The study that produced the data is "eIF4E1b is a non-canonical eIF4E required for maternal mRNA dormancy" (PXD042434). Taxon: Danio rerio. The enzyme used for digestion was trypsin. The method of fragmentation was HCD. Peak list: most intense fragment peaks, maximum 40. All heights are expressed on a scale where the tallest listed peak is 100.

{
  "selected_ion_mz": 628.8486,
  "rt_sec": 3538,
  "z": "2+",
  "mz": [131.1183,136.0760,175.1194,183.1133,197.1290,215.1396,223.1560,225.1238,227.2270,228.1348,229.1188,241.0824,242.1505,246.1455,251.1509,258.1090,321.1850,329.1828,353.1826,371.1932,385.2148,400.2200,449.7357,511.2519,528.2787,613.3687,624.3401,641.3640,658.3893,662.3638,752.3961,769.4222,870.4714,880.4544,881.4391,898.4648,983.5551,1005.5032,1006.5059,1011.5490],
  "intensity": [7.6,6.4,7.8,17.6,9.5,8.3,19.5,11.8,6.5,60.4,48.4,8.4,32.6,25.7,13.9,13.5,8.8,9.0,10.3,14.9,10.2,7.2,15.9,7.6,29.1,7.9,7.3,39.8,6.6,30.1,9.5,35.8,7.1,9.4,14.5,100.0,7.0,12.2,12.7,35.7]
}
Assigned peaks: 246.15 y2+, 329.18 b3+, 400.22 b4+, 528.28 b5+, 641.36 b6+, 321.19 b6++, 769.42 b7+, 385.21 b7++, 898.46 b8+, 449.74 b8++, 1011.55 b9+, 228.13 y2-H2O+, 229.12 y2-NH3+, 183.11 b2-NH3+, 511.25 b5-NH3+, 624.34 b6-NH3+, 752.40 b7-NH3+, 880.45 b8-H2O+, 881.44 b8-NH3+, 613.37 a6+, 870.47 a8+, 983.56 a9+, 242.15 int QL, 258.11 int QE, 353.18 int LQE-H2O, 371.19 int LQE
Peptide call: KAEAQLQELQV, 99%
Modified residues: none; Theoretical neutral mass: 1255.6772 Da; Precursor mass error: +4.3 ppm; Protein's organism: Danio rerio; Termini: one end was not made by the enzyme; Order not fixed by the main ion series: K1-E3, Q10-V11